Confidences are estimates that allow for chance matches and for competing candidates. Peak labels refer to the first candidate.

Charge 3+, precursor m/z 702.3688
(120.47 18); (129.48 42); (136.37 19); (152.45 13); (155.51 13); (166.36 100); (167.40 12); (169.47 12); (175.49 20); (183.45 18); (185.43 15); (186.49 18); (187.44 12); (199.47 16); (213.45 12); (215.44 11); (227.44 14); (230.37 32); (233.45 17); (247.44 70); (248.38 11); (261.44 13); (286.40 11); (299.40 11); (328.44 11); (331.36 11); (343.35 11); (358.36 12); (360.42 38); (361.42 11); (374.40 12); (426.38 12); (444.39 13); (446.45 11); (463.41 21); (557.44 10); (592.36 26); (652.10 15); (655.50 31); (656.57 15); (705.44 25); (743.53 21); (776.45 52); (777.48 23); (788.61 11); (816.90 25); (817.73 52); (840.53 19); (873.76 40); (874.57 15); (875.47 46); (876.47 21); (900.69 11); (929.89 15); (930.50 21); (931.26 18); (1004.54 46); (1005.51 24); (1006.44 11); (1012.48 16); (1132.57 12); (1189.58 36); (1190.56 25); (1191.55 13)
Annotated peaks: {"b2": 247.44, "y6": 776.45, "y8": 1004.54, "y7": 875.47, "y16++": 873.76, "b3": 360.42, "y10": 1189.58, "y4": 592.36, "y10 isotope": 1190.56, "y5": 705.44, "y15++": 816.90, "y8 isotope": 1005.51, "y6 isotope": 777.48, "y3": 463.41, "y7 isotope": 876.47, "y11++": 652.10, "y2++": 152.45, "y9": 1132.57, "y14++": 788.61, "b3 isotope": 361.42}
Putative peptide: VM(ox)LLGSGELGKEVAIEC(cam)QR (probable)
Mods: oxidation on M2 and carbamidomethylation on C17; Theoretical neutral mass: 2104.0657 Da; Precursor error: +9.0 ppm; Intensity explained: 42%; Bonds covered: 14 of 18; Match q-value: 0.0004; Species: Escherichia coli; Observed mass: 2104.085 Da

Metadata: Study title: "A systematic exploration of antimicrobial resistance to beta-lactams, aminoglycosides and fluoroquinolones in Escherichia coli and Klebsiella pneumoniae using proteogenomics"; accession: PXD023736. Sample origin: Escherichia coli. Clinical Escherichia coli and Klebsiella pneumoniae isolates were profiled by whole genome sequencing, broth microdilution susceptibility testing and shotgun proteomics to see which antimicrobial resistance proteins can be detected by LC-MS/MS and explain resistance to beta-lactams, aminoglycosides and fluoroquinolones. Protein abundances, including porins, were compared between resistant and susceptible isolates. The proteins were cleaved with trypsin. The instrument in this experiment was Orbitrap Fusion Lumos; ions were fragmented by HCD. Expect fragment mass errors of up to 0.5 m/z.